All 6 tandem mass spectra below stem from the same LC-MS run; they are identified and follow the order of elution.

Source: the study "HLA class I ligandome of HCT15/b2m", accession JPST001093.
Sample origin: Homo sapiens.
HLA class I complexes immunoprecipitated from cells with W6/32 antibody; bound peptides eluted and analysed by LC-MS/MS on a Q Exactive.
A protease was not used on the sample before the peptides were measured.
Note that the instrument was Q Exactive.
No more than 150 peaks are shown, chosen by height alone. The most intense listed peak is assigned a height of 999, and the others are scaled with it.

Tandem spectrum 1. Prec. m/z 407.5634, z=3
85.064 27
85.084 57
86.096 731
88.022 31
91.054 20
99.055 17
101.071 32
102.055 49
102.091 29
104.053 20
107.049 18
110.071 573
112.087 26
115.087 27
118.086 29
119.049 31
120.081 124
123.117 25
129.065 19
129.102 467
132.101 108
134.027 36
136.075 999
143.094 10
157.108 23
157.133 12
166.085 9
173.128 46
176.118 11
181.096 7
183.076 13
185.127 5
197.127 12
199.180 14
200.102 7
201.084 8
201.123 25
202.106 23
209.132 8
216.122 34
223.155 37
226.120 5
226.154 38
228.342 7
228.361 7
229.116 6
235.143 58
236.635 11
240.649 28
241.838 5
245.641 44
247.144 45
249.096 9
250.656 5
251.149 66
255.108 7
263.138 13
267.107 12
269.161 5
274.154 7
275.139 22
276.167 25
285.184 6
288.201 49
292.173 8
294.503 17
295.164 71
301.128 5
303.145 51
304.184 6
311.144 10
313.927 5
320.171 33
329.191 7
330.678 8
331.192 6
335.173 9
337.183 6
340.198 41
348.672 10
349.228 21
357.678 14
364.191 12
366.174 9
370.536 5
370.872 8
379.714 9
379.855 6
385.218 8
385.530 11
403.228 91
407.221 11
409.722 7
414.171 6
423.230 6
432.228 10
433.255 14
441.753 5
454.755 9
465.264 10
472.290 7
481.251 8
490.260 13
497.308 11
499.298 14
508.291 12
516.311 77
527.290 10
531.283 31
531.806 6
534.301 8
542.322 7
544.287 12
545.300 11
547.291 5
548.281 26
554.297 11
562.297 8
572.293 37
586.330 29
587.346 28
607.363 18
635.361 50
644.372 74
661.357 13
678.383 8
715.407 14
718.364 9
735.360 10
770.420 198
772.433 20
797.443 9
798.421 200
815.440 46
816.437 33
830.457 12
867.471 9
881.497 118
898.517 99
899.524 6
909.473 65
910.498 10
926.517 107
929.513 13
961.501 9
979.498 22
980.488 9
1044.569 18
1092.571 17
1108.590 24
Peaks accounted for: 132.101 (y1 +I); 295.164 (y2 +Y); 432.228 (y3 +H); 545.300 (y4 +I); 830.457 (y6 +ER); 929.513 (y7 +V); 465.264 (y7 2+); 1092.571 (y8 +Y); 926.517 (b7); 274.154 (b2-H2O); 275.139 (b2-NH3); 772.433 (b6-NH3); 909.473 (b7-NH3); 454.755 (b7-H2O 2+); 898.517 (a7); 201.123 (VE-CO internal); 229.116 (VE internal); 235.143 (YV-CO internal); 263.138 (YV internal); 301.128 (HY internal); 385.218 (VER internal); 548.281 (YVER internal); 86.096 (immonium L/I); 102.055 (immonium E); 110.071 (immonium H); 112.087 (immonium R-NH3); 136.075 (immonium Y); 899.524 (a7 13C)
Proposed peptides:
  KYVERIHYI, 99%
Bonds covered: 7 of 8
Species: Homo sapiens
Residues the ladder does not order: E4-R5
Likely co-fragmented peptide: HLKEAGALDRL, 3+, precursor 408.23. Ions: 251.149 (b2); 288.201 (y2); 403.228 (y3); 516.311 (y4); 587.346 (y5); 644.372 (y6); 715.407 (y7)

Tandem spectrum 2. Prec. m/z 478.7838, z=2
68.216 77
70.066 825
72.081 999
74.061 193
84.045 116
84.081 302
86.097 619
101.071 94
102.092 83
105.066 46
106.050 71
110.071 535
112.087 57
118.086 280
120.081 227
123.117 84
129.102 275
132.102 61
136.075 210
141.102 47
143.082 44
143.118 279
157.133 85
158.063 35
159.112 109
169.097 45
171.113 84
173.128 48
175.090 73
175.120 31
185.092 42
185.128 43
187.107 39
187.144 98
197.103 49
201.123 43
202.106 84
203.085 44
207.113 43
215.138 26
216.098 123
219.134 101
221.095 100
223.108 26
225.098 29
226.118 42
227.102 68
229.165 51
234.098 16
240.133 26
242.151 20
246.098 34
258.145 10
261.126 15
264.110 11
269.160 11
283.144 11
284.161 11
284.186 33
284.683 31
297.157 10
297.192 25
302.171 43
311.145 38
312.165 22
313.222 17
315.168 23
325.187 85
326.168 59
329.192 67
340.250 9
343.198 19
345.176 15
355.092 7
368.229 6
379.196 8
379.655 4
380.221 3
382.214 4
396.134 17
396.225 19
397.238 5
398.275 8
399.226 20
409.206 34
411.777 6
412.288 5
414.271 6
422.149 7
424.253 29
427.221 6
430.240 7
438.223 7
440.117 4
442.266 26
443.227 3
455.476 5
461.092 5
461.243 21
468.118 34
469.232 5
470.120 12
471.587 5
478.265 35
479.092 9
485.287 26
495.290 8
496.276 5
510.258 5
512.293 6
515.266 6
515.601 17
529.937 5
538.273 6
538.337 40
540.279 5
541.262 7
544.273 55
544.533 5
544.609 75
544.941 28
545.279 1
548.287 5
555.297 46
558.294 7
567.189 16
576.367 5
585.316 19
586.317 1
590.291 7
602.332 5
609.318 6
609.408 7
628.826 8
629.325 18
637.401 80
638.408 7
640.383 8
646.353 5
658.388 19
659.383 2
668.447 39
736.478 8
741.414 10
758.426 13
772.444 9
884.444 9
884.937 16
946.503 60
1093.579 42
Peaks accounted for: 118.086 (y1 +V); 221.095 (y2 +C); 313.222 (b3 +KIA); 538.337 (b6 +PGA); 637.401 (b7 +V); 736.478 (b8 +V); 203.085 (y2-H2O); 609.408 (a7); 226.118 (APG internal); 297.157 (APGA internal); 325.187 (PGAV internal); 424.253 (PGAVV internal); 70.066 (immonium P); 72.081 (immonium V); 84.081 (immonium K-NH3); 86.097 (immonium L/I); 638.408 (b7 13C)
Proposed peptides:
  KIAPGAVVCV, 90%
Bonds covered: 5 of 9
Species: Homo sapiens
Residues the ladder does not order: K1-A3, P4-A6

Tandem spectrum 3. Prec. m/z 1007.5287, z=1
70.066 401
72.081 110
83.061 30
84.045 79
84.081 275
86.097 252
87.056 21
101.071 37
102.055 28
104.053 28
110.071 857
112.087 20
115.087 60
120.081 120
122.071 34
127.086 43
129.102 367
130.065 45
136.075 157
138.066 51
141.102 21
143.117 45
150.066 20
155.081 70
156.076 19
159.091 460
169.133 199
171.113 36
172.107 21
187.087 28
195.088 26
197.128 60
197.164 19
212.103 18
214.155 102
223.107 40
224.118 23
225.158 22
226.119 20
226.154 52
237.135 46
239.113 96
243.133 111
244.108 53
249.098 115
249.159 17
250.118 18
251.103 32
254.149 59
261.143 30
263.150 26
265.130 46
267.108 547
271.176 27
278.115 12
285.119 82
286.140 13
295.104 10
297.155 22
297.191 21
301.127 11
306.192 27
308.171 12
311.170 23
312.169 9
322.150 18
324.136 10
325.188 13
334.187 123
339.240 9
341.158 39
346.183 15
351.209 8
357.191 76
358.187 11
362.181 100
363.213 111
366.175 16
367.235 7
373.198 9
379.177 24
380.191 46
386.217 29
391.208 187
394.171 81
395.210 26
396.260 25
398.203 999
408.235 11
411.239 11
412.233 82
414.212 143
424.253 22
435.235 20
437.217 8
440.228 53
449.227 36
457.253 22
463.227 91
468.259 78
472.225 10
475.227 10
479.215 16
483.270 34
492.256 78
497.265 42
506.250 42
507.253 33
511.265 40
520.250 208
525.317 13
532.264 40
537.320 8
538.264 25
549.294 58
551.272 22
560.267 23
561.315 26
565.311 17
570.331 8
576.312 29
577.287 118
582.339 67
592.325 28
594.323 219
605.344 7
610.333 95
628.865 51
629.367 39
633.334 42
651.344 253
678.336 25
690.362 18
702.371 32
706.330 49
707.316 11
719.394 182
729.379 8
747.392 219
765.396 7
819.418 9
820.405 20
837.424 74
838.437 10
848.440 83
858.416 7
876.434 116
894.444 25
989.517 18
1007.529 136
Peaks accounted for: 261.143 (y2 +EL); 398.203 (y3 +H); 594.323 (y5 +PV); 651.344 (y6 +G); 837.424 (y7 +W); 171.113 (b2 +GL); 357.191 (b3 +W); 414.212 (b4 +G); 511.265 (b5 +P); 610.333 (b6 +V); 747.392 (b7 +H); 876.434 (b8 +E); 243.133 (y2-H2O); 380.191 (y3-H2O); 576.312 (y5-H2O); 633.334 (y6-H2O); 819.418 (y7-H2O); 592.325 (b6-H2O); 729.379 (b7-H2O); 858.416 (b8-H2O); 143.117 (a2); 386.217 (a4); 483.270 (a5); 582.339 (a6); 719.394 (a7); 848.440 (a8); 989.517 (precursor-H2O); 1007.529 (precursor); 127.086 (GP-CO internal); 155.081 (GP internal); 169.133 (PV-CO internal); 197.128 (PV internal); 237.135 (VH internal); 239.113 (HE-CO internal); 244.108 (WG internal); 249.098 (HE-H2O internal); 254.149 (GPV internal); 267.108 (HE internal); 334.187 (PVH internal); 341.158 (WGP internal); 366.175 (VHE internal); 391.208 (GPVH internal); 440.228 (WGPV internal); 463.227 (PVHE internal); 70.066 (immonium P); 72.081 (immonium V); 84.045 (immonium E-H2O); 86.097 (immonium L/I); 102.055 (immonium E); 110.071 (immonium H); 159.091 (immonium W)
Proposed peptides:
  GLWGPVHEL, 99%
Bonds covered: 7 of 8
Species: Homo sapiens
Residues the ladder does not order: G1-L2

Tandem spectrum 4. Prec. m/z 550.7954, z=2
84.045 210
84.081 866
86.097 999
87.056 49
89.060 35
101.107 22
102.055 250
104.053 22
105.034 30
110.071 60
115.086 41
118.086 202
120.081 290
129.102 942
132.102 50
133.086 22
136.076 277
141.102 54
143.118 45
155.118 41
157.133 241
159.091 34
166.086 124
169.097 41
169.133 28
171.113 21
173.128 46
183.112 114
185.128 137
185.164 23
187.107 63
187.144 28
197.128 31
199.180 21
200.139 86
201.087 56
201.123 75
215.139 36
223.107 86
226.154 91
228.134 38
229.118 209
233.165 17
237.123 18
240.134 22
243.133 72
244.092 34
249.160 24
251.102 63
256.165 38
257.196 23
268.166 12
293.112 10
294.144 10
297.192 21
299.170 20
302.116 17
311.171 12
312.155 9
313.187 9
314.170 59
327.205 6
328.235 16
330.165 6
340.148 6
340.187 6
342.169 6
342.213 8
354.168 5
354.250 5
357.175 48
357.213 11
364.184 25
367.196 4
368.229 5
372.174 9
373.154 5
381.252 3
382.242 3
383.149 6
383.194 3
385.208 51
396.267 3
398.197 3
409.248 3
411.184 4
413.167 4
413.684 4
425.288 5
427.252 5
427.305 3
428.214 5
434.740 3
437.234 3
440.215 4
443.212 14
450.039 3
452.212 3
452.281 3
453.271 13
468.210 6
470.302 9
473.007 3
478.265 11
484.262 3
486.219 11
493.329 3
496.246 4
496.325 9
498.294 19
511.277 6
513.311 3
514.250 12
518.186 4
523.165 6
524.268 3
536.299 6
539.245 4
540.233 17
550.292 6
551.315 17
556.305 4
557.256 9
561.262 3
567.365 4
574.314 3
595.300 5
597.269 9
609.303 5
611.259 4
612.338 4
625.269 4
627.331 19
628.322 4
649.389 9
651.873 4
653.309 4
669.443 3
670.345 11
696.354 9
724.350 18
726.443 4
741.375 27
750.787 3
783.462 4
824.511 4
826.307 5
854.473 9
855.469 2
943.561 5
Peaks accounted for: 118.086 (y1 +V); 185.128 (b2 +AL); 256.165 (b3 +A); 385.208 (b4 +E); 498.294 (b5 +L); 627.331 (b6 +E); 741.375 (b7 +N); 229.118 (y2-H2O); 367.196 (b4-H2O); 724.350 (b7-NH3); 157.133 (a2); 357.213 (a4); 314.170 (LAE internal); 354.168 (ELE-H2O internal); 357.175 (LEN internal); 372.174 (ELE internal); 427.252 (LAEL internal); 443.212 (AELE internal); 486.219 (ELEN internal); 84.045 (immonium E-H2O); 86.097 (immonium L/I); 87.056 (immonium N); 102.055 (immonium E)
Proposed peptides:
  ALAELENIEV, 99%
Bonds covered: 7 of 9
Species: Homo sapiens
Residues the ladder does not order: A1-L2, I8-E9

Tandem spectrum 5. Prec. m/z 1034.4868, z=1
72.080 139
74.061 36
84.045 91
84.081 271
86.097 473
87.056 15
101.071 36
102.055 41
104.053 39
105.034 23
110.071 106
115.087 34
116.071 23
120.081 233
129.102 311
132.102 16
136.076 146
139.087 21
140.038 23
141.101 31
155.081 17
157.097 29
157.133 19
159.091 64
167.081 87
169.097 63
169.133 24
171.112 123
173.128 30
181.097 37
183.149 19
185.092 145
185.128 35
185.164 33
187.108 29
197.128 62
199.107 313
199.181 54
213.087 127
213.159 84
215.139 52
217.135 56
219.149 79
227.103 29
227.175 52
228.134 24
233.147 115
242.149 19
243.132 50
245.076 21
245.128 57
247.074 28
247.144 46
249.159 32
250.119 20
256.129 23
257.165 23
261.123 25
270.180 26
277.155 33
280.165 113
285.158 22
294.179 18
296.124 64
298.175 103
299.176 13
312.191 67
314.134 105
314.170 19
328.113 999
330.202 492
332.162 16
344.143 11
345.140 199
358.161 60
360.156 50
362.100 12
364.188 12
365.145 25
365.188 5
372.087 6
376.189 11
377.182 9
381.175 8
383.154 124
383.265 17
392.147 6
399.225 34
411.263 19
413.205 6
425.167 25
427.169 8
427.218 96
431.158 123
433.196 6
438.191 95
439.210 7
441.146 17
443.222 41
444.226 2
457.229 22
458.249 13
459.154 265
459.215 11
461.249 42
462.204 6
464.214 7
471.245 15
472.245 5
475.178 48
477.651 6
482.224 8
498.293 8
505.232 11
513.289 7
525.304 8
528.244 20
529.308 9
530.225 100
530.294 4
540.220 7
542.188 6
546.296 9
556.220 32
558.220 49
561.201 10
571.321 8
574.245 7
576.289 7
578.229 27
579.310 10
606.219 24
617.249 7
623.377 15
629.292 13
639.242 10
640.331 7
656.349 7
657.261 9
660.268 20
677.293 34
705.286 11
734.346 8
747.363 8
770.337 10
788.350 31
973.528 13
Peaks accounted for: 132.102 (y1 +L); 233.147 (y2 +T); 330.202 (y3 +P); 788.350 (y7); 247.144 (b2 +VF); 574.245 (b5 +PDD); 705.286 (b6 +M); 215.139 (y2-H2O); 312.191 (y3-H2O); 770.337 (y7-H2O); 219.149 (a2); 677.293 (a6); 328.113 (PDD internal); 360.156 (FPD internal); 362.100 (DDM internal); 459.154 (PDDM internal); 475.178 (FPDD internal); 72.080 (immonium V); 74.061 (immonium T); 86.097 (immonium L/I); 104.053 (immonium M); 120.081 (immonium F)
Proposed peptides:
  VFPDDMPTL, 99%
Bonds covered: 5 of 8
Species: Homo sapiens
Residues the ladder does not order: V1-F2, P3-D5

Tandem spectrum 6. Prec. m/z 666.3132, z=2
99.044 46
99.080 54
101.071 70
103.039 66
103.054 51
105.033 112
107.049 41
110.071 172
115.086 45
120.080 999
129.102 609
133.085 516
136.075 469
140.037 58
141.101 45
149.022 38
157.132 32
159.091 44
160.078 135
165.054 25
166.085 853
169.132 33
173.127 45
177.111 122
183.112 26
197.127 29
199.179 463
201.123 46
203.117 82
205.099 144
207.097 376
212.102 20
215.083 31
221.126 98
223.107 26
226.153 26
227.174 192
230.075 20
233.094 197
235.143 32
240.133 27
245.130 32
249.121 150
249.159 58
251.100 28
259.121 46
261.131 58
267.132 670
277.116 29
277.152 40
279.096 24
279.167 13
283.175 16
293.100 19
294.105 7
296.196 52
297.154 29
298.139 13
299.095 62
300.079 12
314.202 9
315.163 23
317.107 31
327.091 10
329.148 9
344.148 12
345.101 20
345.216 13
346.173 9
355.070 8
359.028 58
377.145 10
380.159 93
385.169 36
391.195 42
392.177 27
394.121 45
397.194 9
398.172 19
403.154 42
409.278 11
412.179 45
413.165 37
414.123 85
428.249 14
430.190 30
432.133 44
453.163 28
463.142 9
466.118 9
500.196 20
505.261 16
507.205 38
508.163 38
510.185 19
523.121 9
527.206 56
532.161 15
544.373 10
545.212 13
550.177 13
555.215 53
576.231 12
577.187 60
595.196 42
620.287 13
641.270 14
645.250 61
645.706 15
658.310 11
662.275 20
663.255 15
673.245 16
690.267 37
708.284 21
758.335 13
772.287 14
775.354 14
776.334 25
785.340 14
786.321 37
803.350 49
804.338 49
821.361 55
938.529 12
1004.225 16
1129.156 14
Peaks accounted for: 166.085 (y1 +F); 267.132 (y2 +T); 398.172 (y3 +M); 227.174 (b2 +LL); 505.261 (b4 +YD); 620.287 (b5 +D); 821.361 (b7 +NS); 249.121 (y2-H2O); 380.159 (y3-H2O); 803.350 (b7-H2O); 804.338 (b7-NH3); 199.179 (a2); 173.127 (SI-CO internal); 183.112 (SI-H2O internal); 201.123 (SI internal); 205.099 (MT-CO internal); 215.083 (MT-H2O internal); 230.075 (DN internal); 233.094 (MT internal); 245.130 (IM internal); 249.159 (LY-CO internal); 251.100 (YD-CO internal); 277.152 (LY internal); 279.096 (YD internal); 297.154 (NSI-H2O internal); 299.095 (DNS-H2O internal); 315.163 (NSI internal); 317.107 (DNS internal); 345.101 (DDN internal); 392.177 (LYD internal); 394.121 (YDD internal); 430.190 (DNSI internal); 432.133 (DDNS internal); 507.205 (LYDD internal); 508.163 (YDDN internal); 120.080 (immonium F); 136.075 (immonium Y)
Proposed peptides:
  LLYDDNSIMTF, 99%
Bonds covered: 7 of 10
Species: Homo sapiens
Residues the ladder does not order: Y3-D4, N6-S7